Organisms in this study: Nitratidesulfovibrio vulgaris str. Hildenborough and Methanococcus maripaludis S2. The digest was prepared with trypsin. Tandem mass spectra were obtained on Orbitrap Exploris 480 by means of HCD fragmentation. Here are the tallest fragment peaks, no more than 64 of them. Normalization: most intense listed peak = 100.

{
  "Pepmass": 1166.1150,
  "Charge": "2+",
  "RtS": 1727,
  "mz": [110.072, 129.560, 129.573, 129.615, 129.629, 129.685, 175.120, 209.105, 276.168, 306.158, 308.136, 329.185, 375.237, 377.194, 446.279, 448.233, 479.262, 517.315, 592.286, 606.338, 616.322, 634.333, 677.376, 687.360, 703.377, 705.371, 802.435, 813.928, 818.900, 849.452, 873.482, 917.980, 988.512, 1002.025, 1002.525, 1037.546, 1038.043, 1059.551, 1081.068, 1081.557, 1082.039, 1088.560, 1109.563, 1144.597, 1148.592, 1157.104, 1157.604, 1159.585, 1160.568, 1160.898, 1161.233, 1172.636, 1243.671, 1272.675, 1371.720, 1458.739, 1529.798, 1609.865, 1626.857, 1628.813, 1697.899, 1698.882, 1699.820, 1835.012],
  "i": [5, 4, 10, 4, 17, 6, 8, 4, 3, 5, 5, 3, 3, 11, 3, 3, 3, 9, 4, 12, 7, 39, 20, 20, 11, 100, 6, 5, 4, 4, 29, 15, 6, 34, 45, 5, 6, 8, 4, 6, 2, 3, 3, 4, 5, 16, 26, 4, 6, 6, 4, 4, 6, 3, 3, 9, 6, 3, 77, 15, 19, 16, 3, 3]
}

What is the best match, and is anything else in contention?
LGSAPAHAPGTQALADAVGEAAVTR - 0.99

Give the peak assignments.
110.072 Imm-H, 175.120 y1, 209.105 internal AH, 276.168 y2, 306.158 internal PAH, 329.185 b4, 375.237 y3, 377.194 internal APAH, 446.279 y4, 479.262 b6-H2O, 517.315 y5, 606.338 a7, 616.322 b7-H2O, 634.333 b7, 677.376 a8, 687.360 b8-H2O, 703.377 y7, 705.371 b8, 802.435 b9, 813.928 y17^2, 849.452 y18^2, 873.482 y9, 917.980 y19^2, 988.512 y10, 1002.025 y21^2, 1002.525 y21^2+i, 1037.546 y22^2, 1038.043 y22^2+i, 1059.551 y11, 1081.068 y23^2, 1088.560 b12, 1109.563 y24^2, 1157.104 parent-H2O^2, 1157.604 parent-NH3^2, 1159.585 b13, 1172.636 y12, 1243.671 y13, 1272.675 b14, 1371.720 y14, 1458.739 b16, 1529.798 b17, 1626.857 y17, 1697.899 y18

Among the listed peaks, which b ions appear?
b4, b7, b8, b9, b12, b13, b14, b16 and b17.

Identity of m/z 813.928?
It is y17^2 at m/z 813.928: the last 17 residues (PGTQALADAVGEAAVTR), charge 2+.

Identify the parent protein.
TsaA-like domain-containing protein (DVU_0158, Q72FQ5, Nitratidesulfovibrio vulgaris), residues 270 to 294.

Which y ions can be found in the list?
y1, y2, y3, y4, y5, y7, y9, y10, y11, y12, y13, y14, y17, y18, y19, y21, y22, y23 and y24.